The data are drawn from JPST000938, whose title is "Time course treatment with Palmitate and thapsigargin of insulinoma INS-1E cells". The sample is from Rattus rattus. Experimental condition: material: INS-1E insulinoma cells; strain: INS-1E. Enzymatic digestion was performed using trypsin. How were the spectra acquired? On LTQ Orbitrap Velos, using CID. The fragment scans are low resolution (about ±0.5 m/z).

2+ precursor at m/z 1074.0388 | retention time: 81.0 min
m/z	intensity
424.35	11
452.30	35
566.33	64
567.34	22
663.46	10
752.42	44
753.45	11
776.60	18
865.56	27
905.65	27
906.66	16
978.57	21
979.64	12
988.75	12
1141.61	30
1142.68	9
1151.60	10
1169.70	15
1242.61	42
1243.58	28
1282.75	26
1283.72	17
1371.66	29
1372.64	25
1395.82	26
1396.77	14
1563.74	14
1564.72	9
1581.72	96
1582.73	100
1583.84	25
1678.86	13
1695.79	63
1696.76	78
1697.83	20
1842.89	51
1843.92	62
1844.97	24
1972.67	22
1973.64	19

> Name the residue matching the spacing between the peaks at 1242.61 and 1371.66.
The gap amounts to 129.05; the matching residue is glutamate (E) at residue mass 129.04.

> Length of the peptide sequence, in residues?
16 amino acid residues.

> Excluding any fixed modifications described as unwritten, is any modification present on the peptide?
Yes, as follows: an iTRAQ 8-plex tag on the N-terminus and carbamidomethylation on C12.

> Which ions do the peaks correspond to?
752.42,y(7)
865.56,y(8) +L
1141.61,y(10) +YL
1242.61,y(11) +T
1371.66,y(12) +E
1581.72,y(14) +PI
1695.79,y(15) +N
452.30,b(1) +[iTRAQ8plex]-F
566.33,b(2) +N
663.46,b(3) +P
776.60,b(4) +I
905.65,b(5) +E
1169.70,b(7) +TY
1282.75,b(8) +L
1395.82,b(9) +L
1563.74,y(14)-18
1678.86,y(15)-17
1151.60,b(7)-18
424.35,a(1)
978.57,y(9) or a(6)
567.34,b(2) 13C
753.45,y(7) 13C
906.66,b(5) 13C
1142.68,y(10) 13C
1243.58,y(11) 13C
1283.72,b(8) 13C
1372.64,y(12) 13C
1396.77,b(9) 13C
1582.73,y(14) 13C
1696.76,y(15) 13C

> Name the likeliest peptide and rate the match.
[iTRAQ8plex]-FNPIETYLLGSC[Carbamidomethyl]ASDR - secure, 99%

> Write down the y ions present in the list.
y7, y8, y10, y11, y12, y14 and y15.

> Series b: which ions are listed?
b1, b2, b3, b4, b5, b7, b8 and b9.

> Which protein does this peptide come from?
DDB1- and CUL4-associated factor 13 (Dcaf13, F1M7P1, Rattus norvegicus), residues 204 to 219.